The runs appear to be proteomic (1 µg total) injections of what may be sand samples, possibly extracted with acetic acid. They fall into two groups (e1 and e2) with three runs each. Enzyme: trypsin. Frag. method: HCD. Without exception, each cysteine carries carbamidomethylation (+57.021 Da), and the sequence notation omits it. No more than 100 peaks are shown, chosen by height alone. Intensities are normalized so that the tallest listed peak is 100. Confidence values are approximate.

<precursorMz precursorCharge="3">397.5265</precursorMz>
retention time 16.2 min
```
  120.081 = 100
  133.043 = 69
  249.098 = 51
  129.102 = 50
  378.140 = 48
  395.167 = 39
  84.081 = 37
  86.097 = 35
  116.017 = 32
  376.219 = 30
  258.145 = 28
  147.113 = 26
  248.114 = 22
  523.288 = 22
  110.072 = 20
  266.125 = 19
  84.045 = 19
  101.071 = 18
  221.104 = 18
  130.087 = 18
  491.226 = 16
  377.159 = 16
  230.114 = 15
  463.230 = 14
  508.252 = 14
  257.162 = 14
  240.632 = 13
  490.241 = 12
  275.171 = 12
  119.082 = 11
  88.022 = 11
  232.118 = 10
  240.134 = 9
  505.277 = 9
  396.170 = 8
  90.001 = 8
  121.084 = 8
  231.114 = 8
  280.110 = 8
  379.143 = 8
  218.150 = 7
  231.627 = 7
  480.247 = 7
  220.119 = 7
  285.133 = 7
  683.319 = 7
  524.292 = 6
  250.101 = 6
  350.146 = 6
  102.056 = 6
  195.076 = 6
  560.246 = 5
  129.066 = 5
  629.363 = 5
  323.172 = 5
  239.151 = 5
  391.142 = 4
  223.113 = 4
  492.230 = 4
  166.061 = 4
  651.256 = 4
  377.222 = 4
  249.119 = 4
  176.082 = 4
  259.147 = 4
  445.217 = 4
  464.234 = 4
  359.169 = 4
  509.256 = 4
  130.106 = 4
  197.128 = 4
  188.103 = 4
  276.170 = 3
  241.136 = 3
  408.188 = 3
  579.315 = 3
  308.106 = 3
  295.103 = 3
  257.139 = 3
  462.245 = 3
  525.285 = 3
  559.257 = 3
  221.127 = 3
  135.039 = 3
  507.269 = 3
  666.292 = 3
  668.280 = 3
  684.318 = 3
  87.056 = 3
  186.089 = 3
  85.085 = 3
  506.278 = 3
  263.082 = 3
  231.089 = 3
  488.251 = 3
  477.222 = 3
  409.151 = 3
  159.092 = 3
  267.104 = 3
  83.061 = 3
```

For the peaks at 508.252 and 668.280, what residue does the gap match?
The gap amounts to 160.028; the matching residue is cysteine (C) with carbamidomethylation at residue mass 160.031.

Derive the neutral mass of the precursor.
1189.558 Da, calculated as (m/z − 1.00728) × 3.

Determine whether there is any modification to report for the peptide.
No, nothing to report.

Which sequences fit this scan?
QHEICFTQK 0.99

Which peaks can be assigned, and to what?
y1 at 147.113, y2 at 275.171, y3 at 376.219, y4 at 523.288, y5 at 683.319, y7²⁺ at 463.230, b2 at 266.125, b3 at 395.167, b4 at 508.252, b5 at 668.280, y1-H2O at 129.102, y1-NH3 at 130.087, y2-H2O at 257.162, y2-NH3 at 258.145, y4-H2O at 505.277, y5-NH3 at 666.292, b2-H2O at 248.114, b2-NH3 at 249.098, b3-H2O at 377.159, b3-NH3 at 378.140, b4-H2O at 490.241, b4-NH3 at 491.226, b5-NH3 at 651.256, a1 at 101.071, int. TQ at 230.114, int. CF-CO at 280.110, int. CF at 308.106, int. CFT-H2O at 391.142, int. CFT at 409.151, imm(E-H2O) at 84.045, imm(K-NH3) at 84.081, imm(L/I) at 86.097, imm(E) at 102.056, imm(H) at 110.072, imm(F) at 120.081, imm(C(cam)) at 133.043, imm(K-NH3) iso1 at 85.085, imm(F) iso1 at 121.084, y1-H2O iso1 at 130.106, b2-H2O iso1 at 249.119, b2-NH3 iso1 at 250.101, y2-NH3 iso1 at 259.147, y3 iso1 at 377.222, b3-NH3 iso1 at 379.143, b3 iso1 at 396.170, b4-NH3 iso1 at 492.230, y4-H2O iso1 at 506.278, b4 iso1 at 509.256, y4 iso1 at 524.292, y5 iso1 at 684.318

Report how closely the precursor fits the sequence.
The expected m/z is 397.5256, making the error +2.2 ppm.

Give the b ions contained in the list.
b2, b3, b4 and b5.

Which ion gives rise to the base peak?
m/z 120.081 is imm(F): the immonium ion of phenylalanine.